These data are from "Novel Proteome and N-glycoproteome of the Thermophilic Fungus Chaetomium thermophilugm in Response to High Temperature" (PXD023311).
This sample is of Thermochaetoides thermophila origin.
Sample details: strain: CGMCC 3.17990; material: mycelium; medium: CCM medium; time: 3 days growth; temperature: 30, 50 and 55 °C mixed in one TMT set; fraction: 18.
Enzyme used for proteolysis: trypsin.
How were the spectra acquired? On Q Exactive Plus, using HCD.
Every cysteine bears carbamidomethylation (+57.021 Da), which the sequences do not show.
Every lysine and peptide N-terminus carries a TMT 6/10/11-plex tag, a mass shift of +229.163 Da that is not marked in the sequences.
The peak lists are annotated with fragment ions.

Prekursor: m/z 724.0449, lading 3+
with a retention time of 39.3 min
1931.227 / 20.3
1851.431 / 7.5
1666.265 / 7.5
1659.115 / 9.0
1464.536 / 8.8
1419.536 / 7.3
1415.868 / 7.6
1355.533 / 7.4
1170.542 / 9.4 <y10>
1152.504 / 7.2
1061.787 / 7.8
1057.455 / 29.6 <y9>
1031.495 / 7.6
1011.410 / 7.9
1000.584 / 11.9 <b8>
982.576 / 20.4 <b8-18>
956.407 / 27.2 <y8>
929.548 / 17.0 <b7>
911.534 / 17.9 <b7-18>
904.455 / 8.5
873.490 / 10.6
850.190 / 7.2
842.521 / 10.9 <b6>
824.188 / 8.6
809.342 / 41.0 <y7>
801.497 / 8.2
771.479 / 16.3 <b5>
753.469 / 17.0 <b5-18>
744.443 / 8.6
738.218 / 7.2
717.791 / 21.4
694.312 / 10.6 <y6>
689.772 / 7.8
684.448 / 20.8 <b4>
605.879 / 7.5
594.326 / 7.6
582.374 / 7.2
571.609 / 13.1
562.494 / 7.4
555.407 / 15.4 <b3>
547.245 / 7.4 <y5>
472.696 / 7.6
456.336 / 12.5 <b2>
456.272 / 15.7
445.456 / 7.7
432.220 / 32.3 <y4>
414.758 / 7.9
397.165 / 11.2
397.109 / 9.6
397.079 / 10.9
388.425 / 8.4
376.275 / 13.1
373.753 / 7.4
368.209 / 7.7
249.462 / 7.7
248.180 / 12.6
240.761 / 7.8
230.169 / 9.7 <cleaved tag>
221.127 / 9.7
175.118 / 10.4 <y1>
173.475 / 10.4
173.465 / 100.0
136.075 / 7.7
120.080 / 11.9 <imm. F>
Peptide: LIVESASALTFDFDAGER, confident, 99%
Calculated monoisotopic mass: 2169.1157 Da
Bonds covered: 14 of 17
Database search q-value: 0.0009
Organism: Chaetomium thermophilum
Observed mass: 2169.113 Da
Residues the ladder does not order: L1-I2, A15-E17